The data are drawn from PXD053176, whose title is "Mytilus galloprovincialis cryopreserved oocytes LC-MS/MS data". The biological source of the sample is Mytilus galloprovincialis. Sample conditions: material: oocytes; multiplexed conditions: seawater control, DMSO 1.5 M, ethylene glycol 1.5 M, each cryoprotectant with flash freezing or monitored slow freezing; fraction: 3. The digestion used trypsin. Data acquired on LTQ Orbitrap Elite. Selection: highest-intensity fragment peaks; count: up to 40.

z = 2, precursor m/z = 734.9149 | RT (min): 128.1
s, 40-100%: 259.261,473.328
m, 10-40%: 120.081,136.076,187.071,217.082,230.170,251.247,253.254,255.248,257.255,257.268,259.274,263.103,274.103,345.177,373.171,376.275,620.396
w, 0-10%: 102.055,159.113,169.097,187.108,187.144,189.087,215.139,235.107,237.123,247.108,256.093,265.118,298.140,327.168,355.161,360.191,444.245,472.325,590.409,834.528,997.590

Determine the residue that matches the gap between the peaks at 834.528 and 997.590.
The difference is 163.062, which corresponds to tyrosine (Y), residue mass 163.063.

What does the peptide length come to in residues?
Its length is 11 residues.

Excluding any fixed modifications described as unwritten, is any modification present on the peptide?
The answer is yes: a TMT 6/10/11-plex tag on K11.

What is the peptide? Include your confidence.
1) VSEGVYTLFPK(tmt) [0.99]

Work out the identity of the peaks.
376.275 [y(1)] | 473.328 [y(2)] | 620.396 [y(3)] | 834.528 [y(5)] | 997.590 [y(6)] | 187.108 [b(2)] | 373.171 [b(4)] | 169.097 [b(2)-H2O] | 298.140 [b(3)-H2O] | 355.161 [b(4)-H2O] | 159.113 [a(2)] | 345.177 [a(4)] | 256.093 [internal-SEG-H2O] | 274.103 [internal-SEG] | 102.055 [imm(E)] | 120.081 [imm(F)] | 136.076 [imm(Y)] | 230.170 [tag ion]

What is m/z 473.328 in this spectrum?
The peak at m/z 473.328 is assigned to y(2), which represents the last 2 residues (PK), charge 1+.